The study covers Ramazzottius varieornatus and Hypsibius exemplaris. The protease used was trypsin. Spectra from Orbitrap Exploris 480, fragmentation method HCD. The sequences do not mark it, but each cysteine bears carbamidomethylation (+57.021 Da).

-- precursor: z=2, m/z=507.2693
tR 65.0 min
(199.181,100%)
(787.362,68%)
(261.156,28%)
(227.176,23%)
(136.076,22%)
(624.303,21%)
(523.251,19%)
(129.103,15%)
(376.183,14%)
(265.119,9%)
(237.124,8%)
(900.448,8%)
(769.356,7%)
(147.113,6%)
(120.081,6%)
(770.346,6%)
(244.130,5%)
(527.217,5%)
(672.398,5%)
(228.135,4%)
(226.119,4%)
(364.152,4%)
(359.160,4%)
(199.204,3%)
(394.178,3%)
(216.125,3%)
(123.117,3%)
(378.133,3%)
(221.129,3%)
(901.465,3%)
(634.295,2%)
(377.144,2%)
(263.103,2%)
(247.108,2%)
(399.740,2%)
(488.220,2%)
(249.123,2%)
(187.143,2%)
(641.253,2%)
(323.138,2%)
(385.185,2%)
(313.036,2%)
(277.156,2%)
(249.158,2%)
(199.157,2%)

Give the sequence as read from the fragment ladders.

The neutral mass of the precursor (m/z 507.2693, 2+) is 1012.524 Da.

Beginning at water plus a proton (19.018), read the y ions from the C-terminus:
y1 147.113: +128.095 = K
y2 261.156: +114.043 = N
y3 376.183: +115.027 = D
y4 523.251: +147.068 = F
y5 624.303: +101.052 = T
y6 787.362: +163.059 = Y
y7 900.448: +113.086 = L/I
The whole peptide (MH+) lies 113.08 above the last y ion, matching L/I

matched_peptide = LIYTFDNK; calculated_mass = 1012.523 Da. The ladders do not distinguish L from I.

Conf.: near certain
Peak assignments: immonium F 120.081; y1-H2O 129.103; immonium Y 136.076; y1 147.113; a2 199.181; int TF-CO 221.129; b2 227.176; int YT-CO 237.124; y2-NH3 244.130; int YT-H2O 247.108; int TF 249.123; int IY-CO 249.158; y2 261.156; int FD 263.103; int YT 265.119; int IY 277.156; y3-NH3 359.160; int TFD 364.152; y3 376.183; int FDN 377.144; y4 523.251; int YTFD 527.217; y5 624.303; y6-H2O 769.356; y6 787.362; y7 900.448